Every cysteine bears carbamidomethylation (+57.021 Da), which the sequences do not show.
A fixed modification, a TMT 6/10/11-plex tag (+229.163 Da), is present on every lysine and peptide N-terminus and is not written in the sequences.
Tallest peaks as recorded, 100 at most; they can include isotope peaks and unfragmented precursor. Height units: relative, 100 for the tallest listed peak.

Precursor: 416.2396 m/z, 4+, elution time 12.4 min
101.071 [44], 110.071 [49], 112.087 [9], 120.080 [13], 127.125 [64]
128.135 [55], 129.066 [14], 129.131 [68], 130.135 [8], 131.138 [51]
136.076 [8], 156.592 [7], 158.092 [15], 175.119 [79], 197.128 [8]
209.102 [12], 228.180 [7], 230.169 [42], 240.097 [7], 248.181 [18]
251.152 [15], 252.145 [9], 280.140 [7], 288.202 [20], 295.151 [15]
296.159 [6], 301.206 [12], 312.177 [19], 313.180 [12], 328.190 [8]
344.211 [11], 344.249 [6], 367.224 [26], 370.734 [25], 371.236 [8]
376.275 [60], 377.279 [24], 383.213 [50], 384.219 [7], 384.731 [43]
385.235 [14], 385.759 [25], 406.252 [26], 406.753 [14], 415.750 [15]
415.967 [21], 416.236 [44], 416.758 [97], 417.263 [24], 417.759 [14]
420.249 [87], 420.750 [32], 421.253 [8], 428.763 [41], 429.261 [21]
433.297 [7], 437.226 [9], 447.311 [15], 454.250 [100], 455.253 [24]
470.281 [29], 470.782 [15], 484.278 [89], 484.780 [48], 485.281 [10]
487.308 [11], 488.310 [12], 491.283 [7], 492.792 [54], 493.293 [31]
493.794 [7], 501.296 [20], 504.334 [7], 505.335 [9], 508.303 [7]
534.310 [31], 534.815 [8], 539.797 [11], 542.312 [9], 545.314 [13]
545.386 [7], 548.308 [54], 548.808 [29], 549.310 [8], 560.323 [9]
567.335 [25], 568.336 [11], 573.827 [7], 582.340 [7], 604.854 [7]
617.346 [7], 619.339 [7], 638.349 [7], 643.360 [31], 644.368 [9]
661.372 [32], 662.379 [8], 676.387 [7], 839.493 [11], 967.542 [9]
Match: RDPGLAQQLAAHR
Reliability: 99%
Could also be: none close
Molecular formula: C68[13C]4H121N24[15N]O20
Matched intensity: 55%
Bond coverage: 10 of 12
From protein: Anti-sigma factor (D0Y83_08355, A0A5P6NB81)
Taxon: Qipengyuania flava
Residues the ladder does not order: R1-D2, P3-G4
Ions assigned: 101.071 -> imm(Q) | 110.071 -> imm(H) | 112.087 -> imm(R-17) | 127.125 -> reporter ion | 128.135 -> reporter ion | 129.131 -> reporter ion | 130.135 -> reporter ion | 131.138 -> reporter ion | 156.592 -> y2^2+ | 158.092 -> y1-17 | 175.119 -> y1 | 209.102 -> int. AH | 230.169 -> whole tag | 251.152 -> b2^2+ | 280.140 -> int. AAH | 295.151 -> y2-17 | 312.177 -> y2 | 328.190 -> b4^2+ | 383.213 -> y3 | 384.219 -> y3 iso1 | 384.731 -> b5^2+ | 385.235 -> b5^2+ iso1 | 420.249 -> b6^2+ | 420.750 -> b6^2+ iso1 | 421.253 -> b6^2+ iso2 | 437.226 -> y4-17 | 454.250 -> y4 | 455.253 -> y4 iso1 | 484.278 -> b7^2+ | 484.780 -> b7^2+ iso1 | 485.281 -> b7^2+ iso2 | 501.296 -> b2 | 539.797 -> b8-17^2+ | 548.308 -> b8^2+ | 548.808 -> b8^2+ iso1 | 549.310 -> b8^2+ iso2 | 567.335 -> y5 | 568.336 -> y5 iso1 | 604.854 -> b9^2+ | 638.349 -> b4-17 | 839.493 -> b6 | 967.542 -> b7

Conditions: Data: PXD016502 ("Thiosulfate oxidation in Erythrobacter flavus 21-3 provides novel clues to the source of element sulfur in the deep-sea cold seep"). Taxon: Qipengyuania flava. Recorded for this sample: strain: 21-3; genome: CP032228; material: cells; genotype: wild type; medium: 2216E marine broth in artificial seawater. The protein sample was treated with trypsin for digestion. Precursors were fragmented using HCD; instrument: Q Exactive Plus.